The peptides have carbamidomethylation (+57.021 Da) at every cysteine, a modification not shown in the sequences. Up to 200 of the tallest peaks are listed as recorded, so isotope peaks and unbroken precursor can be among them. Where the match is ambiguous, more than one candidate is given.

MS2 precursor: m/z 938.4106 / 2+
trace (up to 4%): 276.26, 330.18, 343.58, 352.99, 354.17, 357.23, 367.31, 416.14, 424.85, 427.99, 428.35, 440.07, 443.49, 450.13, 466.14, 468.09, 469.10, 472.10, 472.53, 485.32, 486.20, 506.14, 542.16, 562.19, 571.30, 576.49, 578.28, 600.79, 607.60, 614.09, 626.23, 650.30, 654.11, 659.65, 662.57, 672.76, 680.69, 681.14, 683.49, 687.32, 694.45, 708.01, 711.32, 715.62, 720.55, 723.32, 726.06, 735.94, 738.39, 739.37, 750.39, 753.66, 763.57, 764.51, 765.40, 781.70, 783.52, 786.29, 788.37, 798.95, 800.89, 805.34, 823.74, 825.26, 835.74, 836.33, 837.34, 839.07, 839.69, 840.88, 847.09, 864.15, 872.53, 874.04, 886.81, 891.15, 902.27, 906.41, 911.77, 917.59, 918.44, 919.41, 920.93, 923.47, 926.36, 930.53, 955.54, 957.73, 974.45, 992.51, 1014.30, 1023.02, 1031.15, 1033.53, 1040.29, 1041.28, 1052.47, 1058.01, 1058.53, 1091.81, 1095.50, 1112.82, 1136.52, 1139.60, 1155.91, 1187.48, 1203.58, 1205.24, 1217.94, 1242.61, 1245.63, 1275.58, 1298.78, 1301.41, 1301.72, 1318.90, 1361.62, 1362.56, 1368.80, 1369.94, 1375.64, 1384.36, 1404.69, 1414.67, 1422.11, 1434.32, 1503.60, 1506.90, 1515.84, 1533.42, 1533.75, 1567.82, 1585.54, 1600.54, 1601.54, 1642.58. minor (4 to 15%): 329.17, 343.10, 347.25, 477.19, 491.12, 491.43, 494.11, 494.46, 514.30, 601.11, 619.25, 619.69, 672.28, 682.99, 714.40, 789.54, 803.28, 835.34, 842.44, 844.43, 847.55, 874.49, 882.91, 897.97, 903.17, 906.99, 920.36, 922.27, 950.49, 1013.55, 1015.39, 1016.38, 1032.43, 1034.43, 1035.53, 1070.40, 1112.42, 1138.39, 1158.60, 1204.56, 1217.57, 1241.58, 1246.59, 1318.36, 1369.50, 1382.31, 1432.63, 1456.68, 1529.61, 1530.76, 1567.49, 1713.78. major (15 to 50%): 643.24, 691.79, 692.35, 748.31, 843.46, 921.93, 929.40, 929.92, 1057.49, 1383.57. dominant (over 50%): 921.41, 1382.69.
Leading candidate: QFAFPM(ox)STDYAEEPAR, 0.99
Calculated mass: 1874.8145 Da
Precursor mass error: -4.2 ppm
Intensity explained: 25%
Neutral mass: 1874.807 Da
Order not shown by the fragments: F2-A3, M6-T8, P14-R16
Peak labels:
  1382.69 y12
  691.79 y12^2
  1383.57 y12+i
  929.40 p-H2O^2
  643.24 y11^2
  1529.61 y13
  874.49 y15^2
  950.49 y8
  347.25 b3
  1013.55 a9
  835.34 y7
  329.17 b3-H2O
  672.28 y6
  1530.76 y13+i
  1204.56 b10
  477.19 b4-NH3
  1533.75 b13
  1275.58 b11
  926.36 b8
  1404.69 b12
  1187.48 b10-NH3

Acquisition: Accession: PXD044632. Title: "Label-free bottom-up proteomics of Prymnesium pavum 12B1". The sample under study is from Prymnesium parvum. Sample conditions: strain: 12B1; material: lyophilized cell pellet; extract: tryptic peptides (urea/SDS lysate). The enzyme used for digestion was trypsin. Recorded with CID fragmentation (instrument: Orbitrap Fusion). Expect fragment mass errors of up to 0.5 m/z.